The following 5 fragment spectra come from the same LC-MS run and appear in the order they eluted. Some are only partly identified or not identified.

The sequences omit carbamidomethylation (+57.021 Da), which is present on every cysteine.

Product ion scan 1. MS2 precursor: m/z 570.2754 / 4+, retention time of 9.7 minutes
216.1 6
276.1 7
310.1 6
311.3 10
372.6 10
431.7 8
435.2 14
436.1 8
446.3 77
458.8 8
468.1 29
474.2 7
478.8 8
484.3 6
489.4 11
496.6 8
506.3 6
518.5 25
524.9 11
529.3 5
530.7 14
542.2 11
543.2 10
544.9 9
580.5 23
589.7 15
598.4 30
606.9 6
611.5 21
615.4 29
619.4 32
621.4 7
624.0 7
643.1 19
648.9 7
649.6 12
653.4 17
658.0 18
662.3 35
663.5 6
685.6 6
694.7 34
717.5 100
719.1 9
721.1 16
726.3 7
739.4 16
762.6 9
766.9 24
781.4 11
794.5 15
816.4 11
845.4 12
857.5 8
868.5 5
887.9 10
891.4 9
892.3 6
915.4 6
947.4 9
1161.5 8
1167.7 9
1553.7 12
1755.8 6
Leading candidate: RPMGQM[Oxidation]KPDDSKPPVYGACK
Confidence: 65%
Not ruled out: RPM[Oxidation]GQMKPDDSKPPVYGACK (25%)
Observed mass: 2277.072 Da
Fragment ions (first sequence):
717.5 → y13²⁺
446.3 → y12³⁺ or y8²⁺
694.7 → b12²⁺
598.4 → y5
615.4 → b16³⁺
611.5 → y11²⁺
658.0 → b18³⁺
794.5 → y7
435.2 → y4
845.4 → b7
781.4 → y14²⁺
891.4 → y8
947.4 → y17²⁺
544.9 → y10-H2O²⁺
478.8 → y13³⁺
621.4 → b11-H2O²⁺
685.6 → b12-H2O²⁺
892.3 → y8 M+1
529.3 → b9²⁺

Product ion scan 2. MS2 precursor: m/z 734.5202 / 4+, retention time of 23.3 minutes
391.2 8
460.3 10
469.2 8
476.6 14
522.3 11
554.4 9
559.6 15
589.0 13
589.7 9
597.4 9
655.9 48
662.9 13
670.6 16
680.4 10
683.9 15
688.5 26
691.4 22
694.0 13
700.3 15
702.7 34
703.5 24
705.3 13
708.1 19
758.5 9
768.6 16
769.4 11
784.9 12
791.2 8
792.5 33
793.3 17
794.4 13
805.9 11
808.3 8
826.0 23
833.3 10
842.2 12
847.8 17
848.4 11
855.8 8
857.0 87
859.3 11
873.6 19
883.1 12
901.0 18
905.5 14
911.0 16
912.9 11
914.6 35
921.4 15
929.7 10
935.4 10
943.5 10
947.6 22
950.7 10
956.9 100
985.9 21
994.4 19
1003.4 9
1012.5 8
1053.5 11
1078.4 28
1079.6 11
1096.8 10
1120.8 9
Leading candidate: SLVCNGDSDCDEDSADEDRCEDSER
Confidence: 90%
Not ruled out: -
Molecular formula: C107H167N35O56S3; Bonds covered: 9 of 24; Observed mass: 2934.052 Da; Stretches of unproven order: S1-C4, N5-S8, D13-A15, D16-E17, D18-D22, S23-R25
Fragment ions:
857.0 → y14²⁺
655.9 → y10²⁺
914.6 → y15²⁺
792.5 → y13²⁺
994.4 → y16²⁺
833.3 → b8
460.3 → b4
935.4 → b17²⁺
391.2 → y3

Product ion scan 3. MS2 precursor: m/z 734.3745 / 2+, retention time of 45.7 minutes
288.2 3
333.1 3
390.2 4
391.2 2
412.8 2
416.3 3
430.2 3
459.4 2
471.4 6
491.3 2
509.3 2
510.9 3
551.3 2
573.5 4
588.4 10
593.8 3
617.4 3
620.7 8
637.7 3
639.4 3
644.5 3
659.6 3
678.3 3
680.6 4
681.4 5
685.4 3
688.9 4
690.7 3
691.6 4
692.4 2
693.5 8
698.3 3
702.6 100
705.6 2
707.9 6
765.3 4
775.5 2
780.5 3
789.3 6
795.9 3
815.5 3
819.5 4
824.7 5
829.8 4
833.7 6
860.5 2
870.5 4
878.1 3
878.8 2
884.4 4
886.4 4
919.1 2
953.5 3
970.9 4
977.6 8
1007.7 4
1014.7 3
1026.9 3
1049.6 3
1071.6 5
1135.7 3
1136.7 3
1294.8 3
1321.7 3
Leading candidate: IDRFM[Oxidation]QAVTGWK
Confidence: 90%
Not ruled out: -
Molecular formula: C66H102N18O18S; Bonds covered: 4 of 11; Observed mass: 1466.734 Da; Stretches of unproven order: I1-V8
Fragment ions:
977.6 → b8
390.2 → y3
1135.7 → b10
1321.7 → b11
333.1 → y2
860.5 → b7-H2O
491.3 → y4

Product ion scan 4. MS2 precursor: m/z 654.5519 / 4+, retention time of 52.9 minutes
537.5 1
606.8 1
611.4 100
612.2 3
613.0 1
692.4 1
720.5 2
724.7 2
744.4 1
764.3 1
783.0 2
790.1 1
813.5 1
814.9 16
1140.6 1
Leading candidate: SSPGGASFYHWGAAVPHSQGDALCR
Confidence: 60%
Not ruled out: none of these (40%)
Observed mass: 2614.178 Da
Fragment ions:
814.9 → y23³⁺ or b24³⁺

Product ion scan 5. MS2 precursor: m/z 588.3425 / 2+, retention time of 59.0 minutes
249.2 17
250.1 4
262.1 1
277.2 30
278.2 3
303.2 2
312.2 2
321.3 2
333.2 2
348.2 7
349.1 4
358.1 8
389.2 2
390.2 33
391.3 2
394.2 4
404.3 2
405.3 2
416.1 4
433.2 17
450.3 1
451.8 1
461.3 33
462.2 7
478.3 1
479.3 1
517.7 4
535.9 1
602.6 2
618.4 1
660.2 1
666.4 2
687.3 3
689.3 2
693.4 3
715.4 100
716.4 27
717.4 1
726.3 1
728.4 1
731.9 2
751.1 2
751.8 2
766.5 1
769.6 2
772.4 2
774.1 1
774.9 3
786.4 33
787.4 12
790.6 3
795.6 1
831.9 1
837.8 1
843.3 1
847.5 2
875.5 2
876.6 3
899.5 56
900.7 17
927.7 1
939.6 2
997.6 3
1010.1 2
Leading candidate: none found
Observed mass: 1174.670 Da

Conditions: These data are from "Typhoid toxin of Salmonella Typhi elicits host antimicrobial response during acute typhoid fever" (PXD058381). The sample is from Homo sapiens. Recorded for this sample: material: blood plasma, immunodepleted of 14 abundant proteins. Proteolytic enzyme: trypsin. MS instrument: LTQ Orbitrap Elite | fragmentation: CID. Fragments were measured at unit resolution, so match them within 0.5 m/z.